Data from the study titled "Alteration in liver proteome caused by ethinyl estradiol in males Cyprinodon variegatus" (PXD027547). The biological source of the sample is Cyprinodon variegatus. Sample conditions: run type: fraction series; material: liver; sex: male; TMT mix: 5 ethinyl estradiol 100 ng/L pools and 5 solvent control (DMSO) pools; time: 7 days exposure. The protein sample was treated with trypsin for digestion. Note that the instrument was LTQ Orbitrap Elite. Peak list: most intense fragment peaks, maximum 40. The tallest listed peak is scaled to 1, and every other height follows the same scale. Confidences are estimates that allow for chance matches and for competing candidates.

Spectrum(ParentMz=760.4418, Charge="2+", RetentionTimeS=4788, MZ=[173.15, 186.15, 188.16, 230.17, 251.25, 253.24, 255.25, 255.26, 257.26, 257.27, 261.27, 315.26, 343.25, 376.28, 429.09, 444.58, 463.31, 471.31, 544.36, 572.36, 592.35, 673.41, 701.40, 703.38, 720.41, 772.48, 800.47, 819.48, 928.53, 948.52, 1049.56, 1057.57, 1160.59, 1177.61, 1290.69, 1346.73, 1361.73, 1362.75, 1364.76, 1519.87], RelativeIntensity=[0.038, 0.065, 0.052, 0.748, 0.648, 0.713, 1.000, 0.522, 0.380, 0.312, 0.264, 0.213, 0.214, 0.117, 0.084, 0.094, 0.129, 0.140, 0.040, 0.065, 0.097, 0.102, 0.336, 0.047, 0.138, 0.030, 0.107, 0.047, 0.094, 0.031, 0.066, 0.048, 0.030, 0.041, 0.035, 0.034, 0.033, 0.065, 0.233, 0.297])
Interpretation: (+229.16)-LQTEVQESK(+229.16) (near certain)
Modifications: a TMT 6/10/11-plex tag on the N-terminus and a TMT 6/10/11-plex tag on K9 | Calculated monoisotopic mass: 1518.8659 Da | Explained intensity: 40% | Bond coverage: 8 of 8 | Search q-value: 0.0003 | Observed mass: 1518.869 Da | Order not shown by the fragments: none
Interpreted peaks: 230.17 = cleaved tag | 315.26 = a(1) | 343.25 = b(1) | 376.28 = y(1) | 463.31 = y(2) | 471.31 = b(2) | 544.36 = a(3) | 572.36 = b(3) | 592.35 = y(3) | 673.41 = a(4) | 701.40 = b(4) | 703.38 = y(4)-NH3 | 720.41 = y(4) | 772.48 = a(5) | 800.47 = b(5) | 819.48 = y(5) | 928.53 = b(6) | 948.52 = y(6) | 1049.56 = y(7) | 1057.57 = b(7) | 1160.59 = y(8)-NH3 | 1519.87 = precursor